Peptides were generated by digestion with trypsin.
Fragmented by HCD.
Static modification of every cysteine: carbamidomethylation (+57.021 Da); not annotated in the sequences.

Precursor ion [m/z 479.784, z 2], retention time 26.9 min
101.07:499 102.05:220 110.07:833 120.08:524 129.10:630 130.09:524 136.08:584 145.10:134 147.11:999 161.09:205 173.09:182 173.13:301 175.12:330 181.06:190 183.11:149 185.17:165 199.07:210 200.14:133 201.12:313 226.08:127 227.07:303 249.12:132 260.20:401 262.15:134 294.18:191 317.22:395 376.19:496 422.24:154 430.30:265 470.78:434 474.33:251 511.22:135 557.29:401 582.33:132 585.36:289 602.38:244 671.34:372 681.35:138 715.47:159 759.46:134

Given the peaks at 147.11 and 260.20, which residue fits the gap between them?
The residue mass of leucine or isoleucine (L/I) is 113.08, which matches the gap of 113.09.

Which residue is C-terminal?
Lysine, K.

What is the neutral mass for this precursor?
957.553 Da, from (m/z − 1.00728) × 2.

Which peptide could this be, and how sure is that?
QDIQTLLK
Reliability: 0.99

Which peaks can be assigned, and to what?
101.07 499 a1
102.05 220 ?
110.07 833 ?
120.08 524 ?
129.10 630 y1-H2O
130.09 524 y1-NH3
136.08 584 ?
145.10 134 ?
147.11 999 y1
161.09 205 ?
173.09 182 ?
173.13 301 ?
175.12 330 ?
181.06 190 ?
183.11 149 ?
185.17 165 ?
199.07 210 ?
200.14 133 ?
201.12 313 ?
226.08 127 b2-H2O
227.07 303 b2-NH3
249.12 132 ?
260.20 401 y2
262.15 134 ?
294.18 191 ?
317.22 395 ?
376.19 496 ?
422.24 154 ?
430.30 265 ?
470.78 434 precursor-H2O^2
474.33 251 y4
511.22 135 ?
557.29 401 ?
582.33 132 ?
585.36 289 y5-NH3
602.38 244 y5
671.34 372 ?
681.35 138 b6-H2O
715.47 159 y6
759.46 134 ?

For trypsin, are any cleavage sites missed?
There are none.

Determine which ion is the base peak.
The ion y1 accounts for m/z 147.11: the last residue (K), charge 1+.

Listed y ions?
y1, y2, y4, y5 and y6.